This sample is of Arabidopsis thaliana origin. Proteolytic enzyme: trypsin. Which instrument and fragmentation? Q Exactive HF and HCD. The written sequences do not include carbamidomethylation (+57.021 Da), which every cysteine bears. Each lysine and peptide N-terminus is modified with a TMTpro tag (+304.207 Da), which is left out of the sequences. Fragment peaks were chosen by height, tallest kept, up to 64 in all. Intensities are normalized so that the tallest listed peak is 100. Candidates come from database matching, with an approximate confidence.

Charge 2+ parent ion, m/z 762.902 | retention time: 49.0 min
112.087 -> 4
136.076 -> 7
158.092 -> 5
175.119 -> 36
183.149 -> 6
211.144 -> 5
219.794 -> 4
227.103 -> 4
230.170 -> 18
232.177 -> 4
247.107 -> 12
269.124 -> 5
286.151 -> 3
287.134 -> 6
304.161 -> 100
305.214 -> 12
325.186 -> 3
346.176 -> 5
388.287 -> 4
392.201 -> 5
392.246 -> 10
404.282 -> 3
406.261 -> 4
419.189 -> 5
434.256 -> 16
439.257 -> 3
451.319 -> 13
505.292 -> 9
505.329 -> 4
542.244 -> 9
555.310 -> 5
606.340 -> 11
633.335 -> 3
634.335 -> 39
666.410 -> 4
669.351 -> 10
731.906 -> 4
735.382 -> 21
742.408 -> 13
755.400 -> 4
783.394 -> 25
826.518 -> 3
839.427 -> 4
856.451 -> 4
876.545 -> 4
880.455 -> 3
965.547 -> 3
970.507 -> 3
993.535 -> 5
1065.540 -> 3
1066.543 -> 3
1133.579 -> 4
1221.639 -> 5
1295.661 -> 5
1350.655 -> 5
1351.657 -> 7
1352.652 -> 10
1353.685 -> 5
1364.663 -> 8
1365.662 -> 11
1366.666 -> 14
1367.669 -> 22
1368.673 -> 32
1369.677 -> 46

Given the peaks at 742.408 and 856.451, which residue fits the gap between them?
That is a gap of 114.043, so it matches asparagine (N) (residue mass 114.043).

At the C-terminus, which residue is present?
R, arginine.

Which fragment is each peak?
y1 +R 175.119 | y2 +E 304.161 | y3 +D 419.189 | y6 +PII 742.408 | y7 +N 856.451 | b1 +S 392.246 | b2 +Y 555.310 | b3 +N 669.351 | b4 +N 783.394 | b5 +P 880.455 | b6 +I 993.535 | b8 +ID 1221.639 | y1-NH3 158.092 | y2-H2O 286.151 | y2-NH3 287.134 | y7-NH3 839.427 | a4 755.400 | internal NPI 325.186 | internal PIID 439.257 | R-NH3 immonium 112.087 | Y immonium 136.076 | tag ion 305.214

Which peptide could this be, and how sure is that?
SYNNPIIDER, probability 0.99